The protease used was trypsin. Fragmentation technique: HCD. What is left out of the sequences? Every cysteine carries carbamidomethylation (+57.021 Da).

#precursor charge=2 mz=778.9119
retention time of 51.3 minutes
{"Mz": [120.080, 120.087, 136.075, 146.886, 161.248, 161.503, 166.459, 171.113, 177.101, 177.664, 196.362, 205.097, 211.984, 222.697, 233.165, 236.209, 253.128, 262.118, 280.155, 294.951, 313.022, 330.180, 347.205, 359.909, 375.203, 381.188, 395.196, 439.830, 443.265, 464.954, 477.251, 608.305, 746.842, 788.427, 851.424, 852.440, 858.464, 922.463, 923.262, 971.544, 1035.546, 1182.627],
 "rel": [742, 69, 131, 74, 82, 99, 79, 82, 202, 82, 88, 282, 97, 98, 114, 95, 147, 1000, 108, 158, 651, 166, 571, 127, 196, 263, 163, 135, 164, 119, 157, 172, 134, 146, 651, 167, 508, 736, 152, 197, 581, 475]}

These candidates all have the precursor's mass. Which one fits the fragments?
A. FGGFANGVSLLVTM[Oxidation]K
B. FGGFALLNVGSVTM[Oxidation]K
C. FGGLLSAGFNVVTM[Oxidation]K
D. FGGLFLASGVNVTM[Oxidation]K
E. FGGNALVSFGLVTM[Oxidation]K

It's D: FGGLFLASGVNVTM[Oxidation]K. Matches among the b and y ions: 3 for A, 4 for B, 5 for C, 9 for D and 3 for E.

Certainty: 0.99
Marked peaks: immonium F = 120.08 | internal GL = 171.11 | a_2 = 177.10 | b_2 = 205.10 | b_3 = 262.12 | a_4 = 347.21 | b_4 = 375.20 | y_3 = 395.20 | y_5 = 608.31 | y_8 = 851.42 | y_9-CH4SO = 858.46 | y_9 = 922.46 | y_10-CH4SO = 971.54 | y_10 = 1035.55 | y_11 = 1182.63